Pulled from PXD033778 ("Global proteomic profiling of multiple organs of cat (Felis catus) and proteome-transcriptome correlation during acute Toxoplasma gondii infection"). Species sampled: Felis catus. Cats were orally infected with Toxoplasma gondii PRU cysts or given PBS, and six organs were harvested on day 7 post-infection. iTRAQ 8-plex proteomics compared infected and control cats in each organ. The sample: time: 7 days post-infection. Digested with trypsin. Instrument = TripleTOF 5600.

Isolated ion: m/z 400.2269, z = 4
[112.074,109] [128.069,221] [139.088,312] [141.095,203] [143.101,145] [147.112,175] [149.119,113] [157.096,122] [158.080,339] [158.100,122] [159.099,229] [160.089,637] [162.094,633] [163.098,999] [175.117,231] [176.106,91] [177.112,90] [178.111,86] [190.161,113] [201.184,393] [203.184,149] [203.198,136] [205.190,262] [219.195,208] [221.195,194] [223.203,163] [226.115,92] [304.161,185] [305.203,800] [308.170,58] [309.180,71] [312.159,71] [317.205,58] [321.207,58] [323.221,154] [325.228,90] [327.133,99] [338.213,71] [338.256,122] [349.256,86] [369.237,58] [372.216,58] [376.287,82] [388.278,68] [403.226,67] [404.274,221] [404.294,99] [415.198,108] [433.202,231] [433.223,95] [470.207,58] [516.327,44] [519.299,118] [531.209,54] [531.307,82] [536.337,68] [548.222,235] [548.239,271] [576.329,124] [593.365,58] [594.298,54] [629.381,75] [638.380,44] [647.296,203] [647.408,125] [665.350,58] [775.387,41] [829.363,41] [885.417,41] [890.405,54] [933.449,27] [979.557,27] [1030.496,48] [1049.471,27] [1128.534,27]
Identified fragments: y1 175.117 | y2 304.161 | a1 376.287 | b1 404.274 | y3-18 415.198 | y3 433.202 | b2 519.299 | y4-17 531.209 | y6-18(2+) 531.307 | y4 548.239 | y5 647.296
Hits:
#1 [iTRAQ8plex]-VDK[iTRAQ8plex]VDEER (99%)
PTMs: an iTRAQ 8-plex tag on the N-terminus and an iTRAQ 8-plex tag on K3; Molecular formula: C54[13C]14H116N18[15N]2O23; Precursor mass error: -9.2 ppm; Matched intensity: 15%; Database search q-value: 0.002; Residues the ladder does not order: none